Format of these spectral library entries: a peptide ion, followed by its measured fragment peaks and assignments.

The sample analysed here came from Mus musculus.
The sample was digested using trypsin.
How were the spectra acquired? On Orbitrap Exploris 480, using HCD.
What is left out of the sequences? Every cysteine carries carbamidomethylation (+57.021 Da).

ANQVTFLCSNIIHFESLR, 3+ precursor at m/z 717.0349
110.071 ... 306 = H immonium
120.081 ... 515 = F immonium
129.103 ... 229
131.118 ... 179
133.043 ... 94 = C(cam) immonium
136.076 ... 407
141.066 ... 82
143.118 ... 72
147.113 ... 103
159.092 ... 151
169.061 ... 130 = b(2)-NH3
175.119 ... 233 = y(1)
183.112 ... 70 = int. VT-H2O
186.087 ... 257 = b(2)
199.180 ... 72
200.140 ... 150 = int. QV-CO
201.124 ... 81 = int. VT
203.114 ... 110
205.101 ... 101
215.140 ... 78
221.130 ... 118 = int. TF-CO
225.125 ... 83
228.136 ... 97 = int. QV
233.095 ... 143
242.151 ... 241
243.109 ... 151 = int. NQ
249.124 ... 174 = int. TF
272.171 ... 297
274.124 ... 68 = int. LC
286.147 ... 87
297.120 ... 200 = b(3)-NH3
312.154 ... 75
314.146 ... 688 = b(3)
321.177 ... 104
351.168 ... 163
368.191 ... 107
375.238 ... 131 = y(3)
394.706 ... 74 = y(6)++
396.188 ... 72 = b(4)-NH3
413.216 ... 151 = b(4)
475.192 ... 79
488.321 ... 105
504.279 ... 89 = y(4)
581.339 ... 84
601.408 ... 87
608.328 ... 169 = y(10)++
649.338 ... 144
651.348 ... 353 = y(5)
673.649 ... 85
679.835 ... 89 = y(11)-NH3++
688.347 ... 467 = y(11)++
711.367 ... 85 = precursor-NH3+++
744.888 ... 458 = y(12)++
761.442 ... 324
771.392 ... 80
772.877 ... 70
781.857 ... 165
782.363 ... 181
788.406 ... 661 = y(6)
810.415 ... 83
811.436 ... 72
812.927 ... 120
818.419 ... 466 = y(13)++
820.404 ... 76
832.747 ... 96
836.389 ... 101
838.405 ... 106
838.901 ... 276
844.456 ... 101
848.443 ... 256
851.419 ... 85
859.940 ... 77 = y(14)-H2O++
860.372 ... 86
860.937 ... 78
868.947 ... 1000 = y(14)++
900.148 ... 82
901.488 ... 496 = y(7)
903.921 ... 95
911.472 ... 85
918.479 ... 469 = y(15)++
936.472 ... 71
939.461 ... 82
945.471 ... 87
954.439 ... 278
969.508 ... 121
973.997 ... 152 = y(16)-NH3++
982.504 ... 83 = y(16)++
983.505 ... 92
990.498 ... 116
1014.574 ... 88 = y(8)
1060.567 ... 79
1075.551 ... 77
1076.557 ... 96
1128.602 ... 118
1215.659 ... 320 = y(10)
1216.645 ... 265
1278.609 ... 158
1375.683 ... 308 = y(11)
1488.757 ... 89 = y(12)
1563.732 ... 78
How sure: 0.99

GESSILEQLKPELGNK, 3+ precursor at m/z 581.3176
110.071 ... 444
113.071 ... 211
120.081 ... 221
129.102 ... 420 = y(1)-H2O
130.087 ... 175 = y(1)-NH3
136.076 ... 227
141.066 ... 243
147.113 ... 403 = y(1)
155.082 ... 79
159.077 ... 396 = a(2)
159.092 ... 84
161.075 ... 218
166.061 ... 226
173.128 ... 84
175.119 ... 65
185.129 ... 101
187.072 ... 314 = b(2)
187.144 ... 87
189.069 ... 275
197.129 ... 100
199.108 ... 63
199.181 ... 97
201.123 ... 82
215.139 ... 416
223.155 ... 93
227.174 ... 68
243.135 ... 87
251.151 ... 94
257.139 ... 213
260.197 ... 83
261.161 ... 192 = y(2)
268.107 ... 246
270.145 ... 90
284.125 ... 92
285.135 ... 1000
289.155 ... 109
290.119 ... 63
318.180 ... 62 = y(3)
326.171 ... 110
332.194 ... 78
369.212 ... 84
381.214 ... 95
397.209 ... 206
398.218 ... 296
431.265 ... 61 = y(4)
452.256 ... 83
458.300 ... 243
459.296 ... 78
461.237 ... 80
484.206 ... 115
485.581 ... 472
486.262 ... 158
507.294 ... 300
509.600 ... 75
513.265 ... 154
556.292 ... 78
563.284 ... 316
565.339 ... 186
574.317 ... 71
575.311 ... 87 = precursor-H2O+++
576.306 ... 133
578.323 ... 116 = y(10)++
586.310 ... 91
605.363 ... 83
634.321 ... 268
634.863 ... 217 = y(11)++
635.357 ... 223
650.831 ... 67
657.359 ... 207 = y(6)
664.404 ... 122
675.377 ... 75
676.396 ... 84
679.340 ... 293
691.403 ... 125 = y(12)++
700.042 ... 142
703.356 ... 163
718.854 ... 76
721.396 ... 178
727.866 ... 565
734.926 ... 60 = y(13)++
735.429 ... 82 = y(13)++ iso1
747.404 ... 172
763.435 ... 516
769.431 ... 64 = y(14)-H2O++
774.416 ... 150
778.435 ... 261 = y(14)++
790.410 ... 162
818.443 ... 123
858.449 ... 133
873.478 ... 196
876.522 ... 684
889.474 ... 150
890.455 ... 77
898.528 ... 61 = y(8)
907.488 ... 81
919.494 ... 241
920.482 ... 128
971.531 ... 84
1100.580 ... 64
1155.637 ... 105 = y(10)
How sure: 0.99

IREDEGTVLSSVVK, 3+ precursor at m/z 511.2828
110.071 ... 154
113.071 ... 39
120.081 ... 176
129.066 ... 125
129.102 ... 339 = y(1)-H2O
130.086 ... 118 = y(1)-NH3
131.082 ... 40
136.076 ... 344
143.118 ... 49
147.113 ... 275 = y(1)
155.082 ... 36
156.077 ... 61
157.134 ... 51
159.092 ... 34
169.134 ... 204
171.114 ... 39
173.092 ... 56
173.129 ... 113 = y(3)++
175.119 ... 90
183.113 ... 106
185.130 ... 34
185.165 ... 122
187.107 ... 59
197.129 ... 179
199.181 ... 73
200.141 ... 48
201.123 ... 90
213.160 ... 57
215.102 ... 92
215.140 ... 34
228.135 ... 145
235.120 ... 126
246.181 ... 193 = y(2)
249.160 ... 173
253.130 ... 700
256.129 ... 70 = int. SSV-H2O
261.156 ... 34
270.147 ... 47
274.141 ... 79 = int. SSV
277.156 ... 49
308.160 ... 35
310.213 ... 35
316.704 ... 54 = y(6)++
343.161 ... 78
345.249 ... 36 = y(3)
366.222 ... 41
369.222 ... 73
373.209 ... 39 = int. SSVV
378.188 ... 91
387.223 ... 43 = int. VLSS
392.185 ... 105 = b(7)-H2O++
398.721 ... 55
401.191 ... 50 = b(7)++
412.184 ... 42
413.726 ... 41
418.715 ... 58
427.722 ... 565
432.282 ... 130 = y(4)
441.719 ... 92 = b(8)-H2O++
448.233 ... 54
453.246 ... 92
473.226 ... 94
493.228 ... 43
505.281 ... 137 = precursor-H2O+++
514.263 ... 145 = b(4)
515.255 ... 54
519.314 ... 744 = y(5)
566.329 ... 36
572.358 ... 58
595.263 ... 37
598.369 ... 167
602.820 ... 43
614.391 ... 43 = y(6)-H2O
623.350 ... 52
632.399 ... 1000 = y(6)
643.289 ... 127
644.310 ... 43
673.319 ... 116
680.373 ... 212
700.326 ... 316 = b(6)
708.355 ... 43
712.416 ... 100
731.469 ... 251 = y(7)
744.438 ... 229
757.349 ... 141
772.388 ... 36
773.377 ... 106 = a(7)
777.383 ... 70
783.364 ... 445 = b(7)-H2O
787.424 ... 94
795.400 ... 400
801.375 ... 555 = b(7)
808.402 ... 33
820.430 ... 57
825.497 ... 200
872.442 ... 100
882.430 ... 146 = b(8)-H2O
894.473 ... 37
900.444 ... 319 = b(8)
921.499 ... 34
How sure: 0.99